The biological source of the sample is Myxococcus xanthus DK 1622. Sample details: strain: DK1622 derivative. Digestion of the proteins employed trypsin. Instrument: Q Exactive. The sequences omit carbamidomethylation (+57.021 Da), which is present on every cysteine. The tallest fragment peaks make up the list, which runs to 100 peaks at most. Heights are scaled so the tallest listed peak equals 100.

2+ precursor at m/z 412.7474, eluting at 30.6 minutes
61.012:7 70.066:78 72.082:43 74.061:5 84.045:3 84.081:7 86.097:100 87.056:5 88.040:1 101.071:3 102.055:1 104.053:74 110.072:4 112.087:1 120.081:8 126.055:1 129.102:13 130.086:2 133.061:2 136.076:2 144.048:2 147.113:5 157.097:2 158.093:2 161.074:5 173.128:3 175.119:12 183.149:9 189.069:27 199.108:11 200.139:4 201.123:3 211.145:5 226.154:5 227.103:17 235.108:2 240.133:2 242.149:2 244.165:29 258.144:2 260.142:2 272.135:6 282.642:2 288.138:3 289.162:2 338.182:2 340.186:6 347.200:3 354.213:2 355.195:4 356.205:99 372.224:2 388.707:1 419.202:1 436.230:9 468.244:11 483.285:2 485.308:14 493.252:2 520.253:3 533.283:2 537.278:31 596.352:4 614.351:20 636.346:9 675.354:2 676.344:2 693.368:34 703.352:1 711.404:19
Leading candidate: LPELQPK - 99%
Mods: none; Formula: C38H65N9O11; Bond coverage: 6 of 6; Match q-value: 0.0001; Taxon: Myxococcus xanthus; Residues the ladder does not order: none
Assignments: 147.113 y1, 244.165 y2, 372.224 y3, 485.308 y4, 614.351 y5, 711.404 y6, 356.205 y6++, 211.145 b2, 340.186 b3, 129.102 y1-H2O, 130.086 y1-NH3, 226.154 y2-H2O, 354.213 y3-H2O, 355.195 y3-NH3, 347.200 y6-H2O++, 183.149 a2, 199.108 int(PE-CO), 227.103 int(PE), 242.149 int(LQ), 468.244 int(PELQ), 70.066 imm(P), 84.045 imm(E-H2O), 84.081 imm(K-NH3), 86.097 imm(L/I), 101.071 imm(Q), 102.055 imm(E)
Apparently also in the isolation window: MGVTFNR (2+, m/z 412.71): 175.119 y1, 189.069 b2, 288.138 b3, 289.162 y2, 436.230 y3, 537.278 y4, 636.346 y5, 693.368 y6